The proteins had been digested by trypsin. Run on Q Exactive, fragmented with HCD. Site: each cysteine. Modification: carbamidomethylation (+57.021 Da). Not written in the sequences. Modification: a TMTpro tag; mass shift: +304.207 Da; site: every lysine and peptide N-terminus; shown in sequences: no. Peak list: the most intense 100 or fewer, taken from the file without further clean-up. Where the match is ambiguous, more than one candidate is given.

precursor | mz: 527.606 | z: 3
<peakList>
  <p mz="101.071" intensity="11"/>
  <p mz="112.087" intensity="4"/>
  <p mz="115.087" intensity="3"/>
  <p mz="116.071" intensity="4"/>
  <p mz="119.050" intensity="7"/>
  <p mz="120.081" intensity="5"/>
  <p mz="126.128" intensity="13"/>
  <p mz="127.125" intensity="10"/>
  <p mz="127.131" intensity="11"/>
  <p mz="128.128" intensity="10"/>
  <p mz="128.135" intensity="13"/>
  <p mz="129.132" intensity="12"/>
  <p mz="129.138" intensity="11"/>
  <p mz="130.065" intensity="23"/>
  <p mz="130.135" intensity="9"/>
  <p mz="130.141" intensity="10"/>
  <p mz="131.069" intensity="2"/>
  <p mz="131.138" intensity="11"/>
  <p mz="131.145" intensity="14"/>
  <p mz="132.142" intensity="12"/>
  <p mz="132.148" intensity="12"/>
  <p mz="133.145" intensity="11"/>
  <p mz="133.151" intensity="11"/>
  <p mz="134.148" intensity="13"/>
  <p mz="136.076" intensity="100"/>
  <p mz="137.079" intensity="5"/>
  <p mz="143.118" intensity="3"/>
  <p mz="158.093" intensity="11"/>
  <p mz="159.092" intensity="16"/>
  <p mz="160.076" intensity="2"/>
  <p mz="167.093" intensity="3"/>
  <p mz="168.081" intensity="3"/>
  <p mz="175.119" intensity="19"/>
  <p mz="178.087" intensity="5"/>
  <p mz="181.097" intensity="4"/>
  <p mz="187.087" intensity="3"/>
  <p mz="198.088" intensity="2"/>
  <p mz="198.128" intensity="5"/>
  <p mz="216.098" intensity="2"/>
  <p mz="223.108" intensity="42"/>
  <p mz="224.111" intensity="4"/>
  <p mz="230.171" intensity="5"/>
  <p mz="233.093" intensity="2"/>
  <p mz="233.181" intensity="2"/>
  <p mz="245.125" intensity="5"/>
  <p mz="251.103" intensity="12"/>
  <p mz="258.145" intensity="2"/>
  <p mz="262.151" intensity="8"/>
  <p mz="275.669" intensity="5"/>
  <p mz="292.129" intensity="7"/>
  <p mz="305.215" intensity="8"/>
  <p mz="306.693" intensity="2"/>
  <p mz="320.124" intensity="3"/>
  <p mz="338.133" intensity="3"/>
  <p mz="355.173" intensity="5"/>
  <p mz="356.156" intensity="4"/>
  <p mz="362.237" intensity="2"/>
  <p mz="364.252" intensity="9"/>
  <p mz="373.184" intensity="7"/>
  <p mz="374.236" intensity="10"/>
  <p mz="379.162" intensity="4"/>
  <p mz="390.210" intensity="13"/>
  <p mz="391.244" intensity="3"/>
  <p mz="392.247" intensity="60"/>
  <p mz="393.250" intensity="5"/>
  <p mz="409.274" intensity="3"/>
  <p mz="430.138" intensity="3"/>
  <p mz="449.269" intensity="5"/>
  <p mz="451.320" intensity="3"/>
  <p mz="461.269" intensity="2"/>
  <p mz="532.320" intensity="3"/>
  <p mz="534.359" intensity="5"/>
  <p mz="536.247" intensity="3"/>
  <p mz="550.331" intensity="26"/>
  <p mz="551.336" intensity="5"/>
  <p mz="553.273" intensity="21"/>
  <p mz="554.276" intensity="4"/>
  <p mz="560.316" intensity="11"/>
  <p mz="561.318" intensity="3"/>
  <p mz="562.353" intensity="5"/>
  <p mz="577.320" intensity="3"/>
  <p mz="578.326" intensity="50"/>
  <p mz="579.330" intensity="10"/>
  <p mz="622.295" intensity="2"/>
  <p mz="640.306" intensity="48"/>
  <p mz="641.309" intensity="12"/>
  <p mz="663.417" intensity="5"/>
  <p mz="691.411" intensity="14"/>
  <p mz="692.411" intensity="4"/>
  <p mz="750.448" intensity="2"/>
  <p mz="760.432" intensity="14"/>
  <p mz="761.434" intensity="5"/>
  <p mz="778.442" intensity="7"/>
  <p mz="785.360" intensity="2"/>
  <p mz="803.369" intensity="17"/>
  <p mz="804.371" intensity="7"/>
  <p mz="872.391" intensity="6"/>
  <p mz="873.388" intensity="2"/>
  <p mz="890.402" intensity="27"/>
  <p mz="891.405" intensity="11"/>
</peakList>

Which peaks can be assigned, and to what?
175.119 -> y1 +R | 262.151 -> y2 +S | 390.210 -> y3 +Q | 553.273 -> y4 +Y | 640.306 -> y5 +S | 803.369 -> y6 +Y | 890.402 -> y7 +S | 392.247 -> b1 +S | 578.326 -> b2 +W | 691.411 -> b3 +L | 778.442 -> b4 +S | 158.093 -> y1-NH3 | 245.125 -> y2-NH3 | 373.184 -> y3-NH3 | 536.247 -> y4-NH3 | 622.295 -> y5-H2O | 785.360 -> y6-H2O | 872.391 -> y7-H2O | 560.316 -> b2-H2O | 760.432 -> b4-H2O | 364.252 -> a1 | 550.331 -> a2 | 663.417 -> a3 | 750.448 -> a4 | 198.088 -> internal QS-H2O | 216.098 -> internal QS | 223.108 -> internal SY-CO | 233.093 -> internal SY-H2O | 251.103 -> internal SY | 292.129 -> internal YQ | 320.124 -> internal SYS-H2O | 338.133 -> internal SYS | 379.162 -> internal SYQ | 101.071 -> immonium Q | 112.087 -> immonium R-NH3 | 136.076 -> immonium Y | 159.092 -> immonium W | 305.215 -> whole tag | 126.128 -> reporter ion | 127.125 -> reporter ion | 127.131 -> reporter ion | 128.128 -> reporter ion | 128.135 -> reporter ion | 129.132 -> reporter ion | 129.138 -> reporter ion | 130.135 -> reporter ion | 130.141 -> reporter ion | 131.138 -> reporter ion | 131.145 -> reporter ion | 132.142 -> reporter ion | 132.148 -> reporter ion | 133.145 -> reporter ion | 133.151 -> reporter ion | 134.148 -> reporter ion | 137.079 -> immonium Y 13C | 224.111 -> internal SY-CO 13C | 393.250 -> b1 13C | 551.336 -> a2 13C | 554.276 -> y4 13C | 561.318 -> b2-H2O 13C | 579.330 -> b2 13C | 641.309 -> y5 13C | 692.411 -> b3 13C | 761.434 -> b4-H2O 13C | 804.371 -> y6 13C | 873.388 -> y7-H2O 13C | 891.405 -> y7 13C

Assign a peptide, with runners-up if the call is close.
SWLSYSYQSR [99%]

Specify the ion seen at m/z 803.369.
It is y6 at m/z 803.369: the last 6 residues (YSYQSR), charge 1+.

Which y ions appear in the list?
y1, y2, y3, y4, y5, y6 and y7.